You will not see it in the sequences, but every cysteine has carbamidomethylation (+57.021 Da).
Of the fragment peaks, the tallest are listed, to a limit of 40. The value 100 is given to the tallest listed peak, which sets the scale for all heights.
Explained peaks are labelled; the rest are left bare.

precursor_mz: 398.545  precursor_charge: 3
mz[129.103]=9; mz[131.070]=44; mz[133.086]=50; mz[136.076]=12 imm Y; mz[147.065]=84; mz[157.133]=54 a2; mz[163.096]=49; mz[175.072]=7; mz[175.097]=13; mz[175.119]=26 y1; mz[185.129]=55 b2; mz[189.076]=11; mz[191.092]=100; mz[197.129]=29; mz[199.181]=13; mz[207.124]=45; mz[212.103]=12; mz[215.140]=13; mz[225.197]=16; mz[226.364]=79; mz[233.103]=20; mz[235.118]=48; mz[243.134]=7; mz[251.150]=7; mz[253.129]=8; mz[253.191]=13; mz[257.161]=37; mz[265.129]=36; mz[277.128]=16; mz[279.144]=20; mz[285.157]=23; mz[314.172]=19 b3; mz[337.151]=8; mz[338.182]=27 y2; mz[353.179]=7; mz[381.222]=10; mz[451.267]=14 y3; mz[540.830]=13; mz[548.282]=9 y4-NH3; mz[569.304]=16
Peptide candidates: {"ALELDSNLYR": "secure, 99%"}
Modifications: none; Molecular formula: C52H84N14O18; Monoisotopic mass: 1192.6088 Da; Intensity explained: 20%; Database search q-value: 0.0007; Source protein: Myosin-9 (MYH9, P35579); Protein positions: 746-755; Residues the ladder does not order: A1-L2, L4-N7

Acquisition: Biological source: Homo sapiens. Recorded for this sample: strain: MCF7; material: cells; extract: pan-14-3-3 immunoprecipitation. Cleavage enzyme: trypsin. Tandem mass spectra were obtained on Orbitrap Exploris 480 by means of HCD fragmentation.